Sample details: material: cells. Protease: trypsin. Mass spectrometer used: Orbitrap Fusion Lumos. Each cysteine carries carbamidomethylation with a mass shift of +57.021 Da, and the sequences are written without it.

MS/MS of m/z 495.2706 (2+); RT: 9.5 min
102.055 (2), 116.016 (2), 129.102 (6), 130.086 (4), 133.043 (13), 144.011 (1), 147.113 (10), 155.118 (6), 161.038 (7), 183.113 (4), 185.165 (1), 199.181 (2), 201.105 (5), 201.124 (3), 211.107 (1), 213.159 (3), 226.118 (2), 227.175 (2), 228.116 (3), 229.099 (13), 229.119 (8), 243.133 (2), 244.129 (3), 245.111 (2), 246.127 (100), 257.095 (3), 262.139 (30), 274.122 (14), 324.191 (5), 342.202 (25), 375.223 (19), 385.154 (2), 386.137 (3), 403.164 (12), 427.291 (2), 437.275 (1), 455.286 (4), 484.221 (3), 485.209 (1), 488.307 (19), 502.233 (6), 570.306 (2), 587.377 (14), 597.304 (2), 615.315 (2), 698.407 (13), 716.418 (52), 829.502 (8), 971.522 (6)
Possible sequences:
- CIEVLIDK (99%)
Chemical formula: C43H76N10O14S
Calculated monoisotopic mass: 988.5263 Da
Explained intensity: 86%
Backbone bonds with an ion: 7 of 7
Neutral mass: 988.527 Da
Residues whose order the peaks leave open: none
Fragment matches:
246.127,a_2
716.418,y_6
262.139,y_2
342.202,internal IEV
375.223,y_3
488.307,y_4
587.377,y_5
274.122,b_2
133.043,a_1
698.407,y_6-H2O
403.164,b_3
147.113,y_1
229.119,internal EV
829.502,y_7
502.233,b_4
129.102,y_1-H2O
324.191,internal IEV-H2O
130.086,y_1-NH3
455.286,internal IEVL
244.129,y_2-H2O
484.221,b_4-H2O
201.124,internal EV-CO
213.159,internal VL
199.181,internal LI-CO
243.133,internal IE
597.304,b_5-H2O
385.154,b_3-H2O
102.055,Imm-E
245.111,y_2-NH3
227.175,internal LI
615.315,b_5
211.107,internal EV-H2O
185.165,internal VL-CO